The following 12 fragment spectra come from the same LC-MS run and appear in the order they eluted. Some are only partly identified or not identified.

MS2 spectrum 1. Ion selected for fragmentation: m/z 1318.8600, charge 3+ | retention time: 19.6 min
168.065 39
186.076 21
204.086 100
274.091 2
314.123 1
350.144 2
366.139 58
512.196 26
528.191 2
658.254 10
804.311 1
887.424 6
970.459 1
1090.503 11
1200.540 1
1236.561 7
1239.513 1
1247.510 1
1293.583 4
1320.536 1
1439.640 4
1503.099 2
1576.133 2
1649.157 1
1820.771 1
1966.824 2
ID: unidentified

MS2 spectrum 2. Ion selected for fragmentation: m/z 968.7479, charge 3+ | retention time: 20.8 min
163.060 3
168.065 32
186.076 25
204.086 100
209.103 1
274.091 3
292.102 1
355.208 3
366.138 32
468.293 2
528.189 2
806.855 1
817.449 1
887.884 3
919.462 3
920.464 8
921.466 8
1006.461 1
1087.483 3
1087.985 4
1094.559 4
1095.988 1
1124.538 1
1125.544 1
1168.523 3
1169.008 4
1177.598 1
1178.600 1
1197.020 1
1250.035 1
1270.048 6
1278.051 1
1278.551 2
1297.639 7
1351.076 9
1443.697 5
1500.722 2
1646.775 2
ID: NYSYVIHAK, glycosylated (about 1810 Da of glycan, composition uncertain)
Est. probability: 90%
Marked peaks: HexNAc-2H2O oxonium (168.07); HexNAc-H2O oxonium (186.08); HexNAc oxonium (204.09); int(HA) (209.10); y3 (355.21); HexHexNAc oxonium (366.14); y4 (468.29); Hex2HexNAc oxonium (528.19); y7 (817.45); Y0 (1094.56); Y1 (1297.64); Y1+Fuc (1443.70); Y2 (1500.72); Y2+Fuc (1646.78)

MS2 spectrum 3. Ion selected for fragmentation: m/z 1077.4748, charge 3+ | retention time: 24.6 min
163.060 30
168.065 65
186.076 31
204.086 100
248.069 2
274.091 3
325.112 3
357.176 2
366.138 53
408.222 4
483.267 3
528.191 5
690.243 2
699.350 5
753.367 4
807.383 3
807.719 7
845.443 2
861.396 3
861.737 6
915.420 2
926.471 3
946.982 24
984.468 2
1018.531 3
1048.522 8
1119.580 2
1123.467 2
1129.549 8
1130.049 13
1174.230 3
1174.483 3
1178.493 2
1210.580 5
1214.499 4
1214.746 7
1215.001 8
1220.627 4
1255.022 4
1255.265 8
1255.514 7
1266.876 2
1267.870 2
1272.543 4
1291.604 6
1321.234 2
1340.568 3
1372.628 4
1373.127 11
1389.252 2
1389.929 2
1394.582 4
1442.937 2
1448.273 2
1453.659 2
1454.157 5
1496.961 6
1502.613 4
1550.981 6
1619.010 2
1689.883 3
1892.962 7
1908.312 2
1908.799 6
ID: LEN[Glycan:HexNAc2Hex7]ITTGTYTIHAQK
Est. probability: 90%
Modified residues: an N-glycan of composition HexNAc2Hex7 on N3
Precursor mass error: +0.2 ppm
Matched intensity: 68%
Marked peaks: HexNAc-2H2O oxonium (168.07); HexNAc-H2O oxonium (186.08); HexNAc oxonium (204.09); b3 (357.18); HexHexNAc oxonium (366.14); y4 (483.27); Hex2HexNAc oxonium (528.19); b13-H2O^2 (699.35); Y3^3 (753.37); Y4^3 (807.38); Y4^3 iso1 (807.72); Y0^2 (845.44); Y5^3 (861.40); Y5^3 iso1 (861.74); Y1^2 (946.98); y9 (1018.53); Y2^2 (1048.52); y10 (1119.58); Y3^2 (1129.55); Y3^2 iso1 (1130.05); Y4^2 (1210.58); y11 (1220.63); Y5^2 (1291.60); Y0 (1689.88); Y1 (1892.96)

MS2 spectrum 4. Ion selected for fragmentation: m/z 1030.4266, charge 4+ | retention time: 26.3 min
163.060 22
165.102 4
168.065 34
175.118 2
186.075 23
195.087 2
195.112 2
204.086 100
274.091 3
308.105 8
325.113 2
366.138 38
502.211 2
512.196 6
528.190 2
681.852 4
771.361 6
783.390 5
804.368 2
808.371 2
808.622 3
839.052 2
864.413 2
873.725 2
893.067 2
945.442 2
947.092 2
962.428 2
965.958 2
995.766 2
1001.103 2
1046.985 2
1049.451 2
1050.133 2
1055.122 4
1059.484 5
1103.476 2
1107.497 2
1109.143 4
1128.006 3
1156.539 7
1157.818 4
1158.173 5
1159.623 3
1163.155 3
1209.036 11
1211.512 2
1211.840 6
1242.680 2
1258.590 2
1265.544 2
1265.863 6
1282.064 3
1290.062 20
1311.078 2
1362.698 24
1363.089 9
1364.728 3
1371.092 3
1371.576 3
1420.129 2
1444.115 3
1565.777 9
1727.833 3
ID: unassigned

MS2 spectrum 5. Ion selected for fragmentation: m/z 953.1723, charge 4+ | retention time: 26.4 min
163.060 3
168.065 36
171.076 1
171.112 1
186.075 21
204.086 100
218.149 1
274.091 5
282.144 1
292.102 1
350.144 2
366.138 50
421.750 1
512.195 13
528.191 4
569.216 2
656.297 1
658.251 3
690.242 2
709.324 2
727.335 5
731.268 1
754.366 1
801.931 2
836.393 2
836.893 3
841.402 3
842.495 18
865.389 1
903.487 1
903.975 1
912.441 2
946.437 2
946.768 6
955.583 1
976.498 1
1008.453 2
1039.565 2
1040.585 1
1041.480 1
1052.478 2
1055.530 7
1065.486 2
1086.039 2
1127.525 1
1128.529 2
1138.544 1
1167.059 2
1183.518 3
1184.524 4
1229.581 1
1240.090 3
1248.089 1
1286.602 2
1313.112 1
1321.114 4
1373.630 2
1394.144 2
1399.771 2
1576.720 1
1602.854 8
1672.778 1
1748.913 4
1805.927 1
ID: no confident match

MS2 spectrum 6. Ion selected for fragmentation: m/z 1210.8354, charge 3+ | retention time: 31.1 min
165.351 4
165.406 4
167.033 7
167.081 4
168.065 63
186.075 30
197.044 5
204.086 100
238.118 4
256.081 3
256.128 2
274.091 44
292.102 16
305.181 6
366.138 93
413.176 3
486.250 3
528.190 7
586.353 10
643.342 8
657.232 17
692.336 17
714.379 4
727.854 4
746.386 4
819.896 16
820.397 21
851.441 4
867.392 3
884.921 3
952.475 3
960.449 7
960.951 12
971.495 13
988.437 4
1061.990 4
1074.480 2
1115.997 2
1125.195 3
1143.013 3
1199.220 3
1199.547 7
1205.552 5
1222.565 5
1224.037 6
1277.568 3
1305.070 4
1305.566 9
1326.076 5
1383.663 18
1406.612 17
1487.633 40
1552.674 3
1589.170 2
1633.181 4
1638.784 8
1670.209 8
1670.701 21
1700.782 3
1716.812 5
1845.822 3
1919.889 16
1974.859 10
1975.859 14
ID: SFMVN[Glycan:HexNAc4Hex5NeuAc1]WTHAPGNVEK
Est. probability: 90%
Modified residues: an N-glycan of composition HexNAc4Hex5NeuAc1 on N5
Precursor mass error: -0.4 ppm
Matched intensity: 59%
Marked peaks: HexNAc-2H2O oxonium (168.07); HexNAc-H2O oxonium (186.08); HexNAc oxonium (204.09); NeuAc-H2O oxonium (274.09); NeuAc oxonium (292.10); HexHexNAc oxonium (366.14); Hex2HexNAc oxonium (528.19); y6 (643.34); HexHexNAcNeuAc oxonium (657.23); y7 (714.38); y8 (851.44); y9 (952.48); Y1^2 (960.45); Y1^2 iso1 (960.95); Y2^2 (1061.99); b9 (1074.48); Y3^2 (1143.01); Y4^2 (1224.04); Y5^2 (1305.07); Y5^2 iso1 (1305.57); b14-H2O (1552.67); Y0 (1716.81); Y1 (1919.89)

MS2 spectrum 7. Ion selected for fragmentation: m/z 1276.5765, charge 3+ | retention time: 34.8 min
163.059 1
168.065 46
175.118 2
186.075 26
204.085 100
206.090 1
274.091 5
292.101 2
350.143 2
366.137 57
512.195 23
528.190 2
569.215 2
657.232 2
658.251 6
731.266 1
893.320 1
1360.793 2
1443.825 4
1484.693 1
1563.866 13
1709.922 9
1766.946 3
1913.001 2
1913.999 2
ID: unassigned

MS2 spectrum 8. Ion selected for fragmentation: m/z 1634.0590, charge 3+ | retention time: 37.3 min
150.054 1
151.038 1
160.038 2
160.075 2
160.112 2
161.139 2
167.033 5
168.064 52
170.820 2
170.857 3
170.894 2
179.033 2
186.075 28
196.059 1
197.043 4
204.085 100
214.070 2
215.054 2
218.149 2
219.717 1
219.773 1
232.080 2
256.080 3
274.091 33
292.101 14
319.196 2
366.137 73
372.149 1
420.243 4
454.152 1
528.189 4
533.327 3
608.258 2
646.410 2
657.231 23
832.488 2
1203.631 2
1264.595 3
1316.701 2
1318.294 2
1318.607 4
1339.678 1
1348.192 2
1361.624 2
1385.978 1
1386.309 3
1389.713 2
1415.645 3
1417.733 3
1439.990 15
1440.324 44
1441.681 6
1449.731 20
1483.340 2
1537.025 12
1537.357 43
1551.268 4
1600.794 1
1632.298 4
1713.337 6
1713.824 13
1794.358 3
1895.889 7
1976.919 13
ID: M[Oxidation]VSHHN[Glycan:HexNAc4Hex5NeuAc2]LTTGATLINEQWLLTTAK
Est. probability: 90%
Modified residues: oxidation on M1 and an N-glycan of composition HexNAc4Hex5NeuAc2 on N6
Precursor mass error: +0.6 ppm
Matched intensity: 62%
Marked peaks: HexNAc-2H2O oxonium (168.06); HexNAc-H2O oxonium (186.08); HexNAc oxonium (204.09); y2 (218.15); NeuAc-H2O oxonium (274.09); NeuAc oxonium (292.10); y3 (319.20); HexHexNAc oxonium (366.14); int(NEQ) (372.15); y4 (420.24); Hex2HexNAc oxonium (528.19); y5 (533.33); b5 (608.26); y6 (646.41); HexHexNAcNeuAc oxonium (657.23); y7 (832.49); y10 (1203.63); Y0^2 (1348.19); Y1^2 (1449.73); Y2^2 (1551.27); Y3^2 (1632.30); Y5^2 (1794.36)

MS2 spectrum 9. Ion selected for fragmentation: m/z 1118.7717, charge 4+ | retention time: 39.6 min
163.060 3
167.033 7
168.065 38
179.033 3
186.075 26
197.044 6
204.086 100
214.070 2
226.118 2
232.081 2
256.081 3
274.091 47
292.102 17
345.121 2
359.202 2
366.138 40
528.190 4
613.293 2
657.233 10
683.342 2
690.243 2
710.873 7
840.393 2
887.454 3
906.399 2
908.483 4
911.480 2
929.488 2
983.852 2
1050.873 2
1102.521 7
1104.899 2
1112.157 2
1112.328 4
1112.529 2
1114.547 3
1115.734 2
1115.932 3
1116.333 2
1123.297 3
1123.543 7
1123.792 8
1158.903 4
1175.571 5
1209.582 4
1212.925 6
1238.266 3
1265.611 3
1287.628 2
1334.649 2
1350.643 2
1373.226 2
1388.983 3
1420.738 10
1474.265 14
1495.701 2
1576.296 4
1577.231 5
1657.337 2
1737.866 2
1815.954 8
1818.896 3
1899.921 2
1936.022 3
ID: unidentified

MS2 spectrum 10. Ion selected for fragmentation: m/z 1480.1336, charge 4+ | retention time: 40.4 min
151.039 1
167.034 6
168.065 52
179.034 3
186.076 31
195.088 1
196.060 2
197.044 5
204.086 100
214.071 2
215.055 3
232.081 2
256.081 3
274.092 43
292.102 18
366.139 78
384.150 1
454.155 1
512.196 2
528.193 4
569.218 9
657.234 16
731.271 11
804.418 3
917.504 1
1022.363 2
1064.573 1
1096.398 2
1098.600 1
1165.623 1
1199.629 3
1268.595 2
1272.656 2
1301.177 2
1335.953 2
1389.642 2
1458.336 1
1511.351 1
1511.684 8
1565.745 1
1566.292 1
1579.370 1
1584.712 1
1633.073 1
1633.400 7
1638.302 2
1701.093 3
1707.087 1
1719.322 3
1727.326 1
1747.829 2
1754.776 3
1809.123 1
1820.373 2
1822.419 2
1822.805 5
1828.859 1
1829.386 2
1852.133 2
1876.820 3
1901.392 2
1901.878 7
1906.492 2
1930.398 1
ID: LGSFEGLVNLTFIHLQHNR, glycosylated (about 3721 Da of glycan, composition uncertain), taking the precursor as the M+1 isotope peak
Est. probability: 90%
Marked peaks: HexNAc-2H2O oxonium (168.07); HexNAc-H2O oxonium (186.08); HexNAc oxonium (204.09); NeuAc-H2O oxonium (274.09); NeuAc oxonium (292.10); HexHexNAc oxonium (366.14); HexHexNAcFuc oxonium (512.20); Hex2HexNAc oxonium (528.19); HexHexNAcNeuAc oxonium (657.23); y6 (804.42); y7 (917.50); y8 (1064.57); y9 (1165.62); Y1^2 (1199.63); Y1+Fuc^2 (1272.66); Y2^2 (1301.18)

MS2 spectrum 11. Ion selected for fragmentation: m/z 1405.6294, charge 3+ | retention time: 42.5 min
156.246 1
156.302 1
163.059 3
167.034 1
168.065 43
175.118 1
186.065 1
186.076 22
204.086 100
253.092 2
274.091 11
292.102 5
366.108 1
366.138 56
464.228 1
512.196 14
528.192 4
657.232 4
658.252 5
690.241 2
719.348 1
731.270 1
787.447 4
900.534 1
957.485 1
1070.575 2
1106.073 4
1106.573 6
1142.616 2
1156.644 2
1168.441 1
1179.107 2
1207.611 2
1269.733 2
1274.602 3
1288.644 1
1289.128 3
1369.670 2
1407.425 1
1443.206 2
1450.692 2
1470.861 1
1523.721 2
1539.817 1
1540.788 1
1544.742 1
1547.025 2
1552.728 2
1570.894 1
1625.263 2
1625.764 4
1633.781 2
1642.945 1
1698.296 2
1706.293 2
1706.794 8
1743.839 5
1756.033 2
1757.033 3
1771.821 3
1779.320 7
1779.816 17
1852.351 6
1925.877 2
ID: DHNATSILQQLPLLSAMR carrying about 2206 Da of N-glycan of unsettled composition, taking the precursor as the M+1 isotope peak
Est. probability: 90%
Marked peaks: HexNAc-2H2O oxonium (168.07); y1 (175.12); HexNAc-H2O oxonium (186.08); HexNAc oxonium (204.09); b2 (253.09); NeuAc-H2O oxonium (274.09); NeuAc oxonium (292.10); HexHexNAc oxonium (366.14); y4 (464.23); HexHexNAcFuc oxonium (512.20); Hex2HexNAc oxonium (528.19); HexHexNAcNeuAc oxonium (657.23); y7 (787.45); y8 (900.53); Y1^2 (1106.07); Y1^2 iso1 (1106.57); y10 (1156.64); Y1+Fuc^2 (1179.11); Y2^2 (1207.61); y11 (1269.73); Y3^2 (1288.64); Y4^2 (1369.67); Y5^2 (1450.69); y14 (1570.89)

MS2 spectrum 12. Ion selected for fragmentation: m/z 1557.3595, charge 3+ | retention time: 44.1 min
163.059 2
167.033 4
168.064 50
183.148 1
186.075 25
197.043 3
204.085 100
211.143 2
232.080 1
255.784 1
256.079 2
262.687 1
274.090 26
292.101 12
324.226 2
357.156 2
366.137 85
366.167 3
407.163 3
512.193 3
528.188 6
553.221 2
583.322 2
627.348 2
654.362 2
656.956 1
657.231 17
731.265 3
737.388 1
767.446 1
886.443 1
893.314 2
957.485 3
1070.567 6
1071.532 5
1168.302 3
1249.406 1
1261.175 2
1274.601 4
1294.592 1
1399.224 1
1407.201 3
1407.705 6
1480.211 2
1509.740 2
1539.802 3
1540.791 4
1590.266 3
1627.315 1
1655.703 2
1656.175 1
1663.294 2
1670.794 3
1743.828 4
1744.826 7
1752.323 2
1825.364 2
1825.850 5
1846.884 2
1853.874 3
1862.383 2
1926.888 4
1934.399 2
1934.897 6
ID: MATPLLMQALPMGALPQGPMQN[Glycan:HexNAc4Hex5Fuc1NeuAc1]ATK
Est. probability: 90%
Modified residues: an N-glycan of composition HexNAc4Hex5Fuc1NeuAc1 on N22
Precursor mass error: +0.3 ppm
Matched intensity: 79%
Marked peaks: HexNAc-2H2O oxonium (168.06); int(PL-CO) (183.15); HexNAc-H2O oxonium (186.08); HexNAc oxonium (204.09); int(PL) (211.14); NeuAc-H2O oxonium (274.09); NeuAc oxonium (292.10); int(PLL) (324.23); int(PMQ) (357.16); HexHexNAc oxonium (366.14); HexHexNAcFuc oxonium (512.19); Hex2HexNAc oxonium (528.19); int(PLLMQ) (583.32); b6 (627.35); int(PLLMQA) (654.36); HexHexNAcNeuAc oxonium (657.23); b8 (886.44); b9 (957.49); b10 (1070.57); y10 (1071.53); Y1^2 (1407.20); Y1^2 iso1 (1407.71); Y1+Fuc^2 (1480.21); b15 (1539.80); Y4^2 (1670.79)

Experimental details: Peptides were generated by digestion with trypsin. MS2 fragmentation method: HCD.